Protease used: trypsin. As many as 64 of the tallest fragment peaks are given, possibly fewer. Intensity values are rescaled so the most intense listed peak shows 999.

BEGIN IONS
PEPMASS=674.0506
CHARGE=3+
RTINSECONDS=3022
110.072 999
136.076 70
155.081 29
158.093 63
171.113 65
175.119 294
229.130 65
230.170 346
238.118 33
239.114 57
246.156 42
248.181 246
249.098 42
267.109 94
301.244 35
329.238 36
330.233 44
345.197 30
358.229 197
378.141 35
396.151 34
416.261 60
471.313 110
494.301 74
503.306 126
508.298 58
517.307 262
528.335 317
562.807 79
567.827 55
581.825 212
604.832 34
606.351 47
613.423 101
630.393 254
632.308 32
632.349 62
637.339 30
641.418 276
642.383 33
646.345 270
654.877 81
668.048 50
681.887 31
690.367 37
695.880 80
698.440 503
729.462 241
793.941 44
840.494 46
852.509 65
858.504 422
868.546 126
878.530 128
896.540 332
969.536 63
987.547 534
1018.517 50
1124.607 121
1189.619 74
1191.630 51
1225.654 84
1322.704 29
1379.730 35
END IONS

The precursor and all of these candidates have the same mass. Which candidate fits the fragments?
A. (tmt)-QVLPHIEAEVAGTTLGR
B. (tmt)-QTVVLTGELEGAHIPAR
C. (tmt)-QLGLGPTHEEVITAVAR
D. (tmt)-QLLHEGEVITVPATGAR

(tmt)-QLGLGPTHEEVITAVAR (C). Matched b and y fragment ions: 2 for A, 3 for B, 23 for C and 4 for D.

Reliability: confident
Identified fragments: 110.07 = H immonium; 155.08 = internal-GP; 158.09 = y1-17; 171.11 = internal-LG; 175.12 = y1; 229.13 = y2-17; 230.17 = tag ion; 239.11 = internal-TH; 246.16 = y2; 249.10 = internal-HE-18; 267.11 = internal-HE; 330.23 = a1; 358.23 = b1; 378.14 = internal-HEE-18; 396.15 = internal-HEE; 416.26 = y4; 471.31 = b2; 508.30 = b8-18(2+); 517.31 = y5; 528.34 = b3; 562.81 = y10(2+); 581.83 = b9(2+); 613.42 = a4; 630.39 = y6; 637.34 = b10-18(2+); 641.42 = b4; 646.35 = b10(2+); 668.05 = prec-18(3+); 690.37 = y13(2+); 695.88 = b11(2+); 698.44 = b5; 729.46 = y7; 793.94 = b13-18(2+); 840.49 = y8-18; 858.50 = y8; 868.55 = a7; 878.53 = b7-18; 896.54 = b7; 969.54 = y9-18; 987.55 = y9; 1124.61 = y10; 1225.65 = y11; 1322.70 = y12; 1379.73 = y13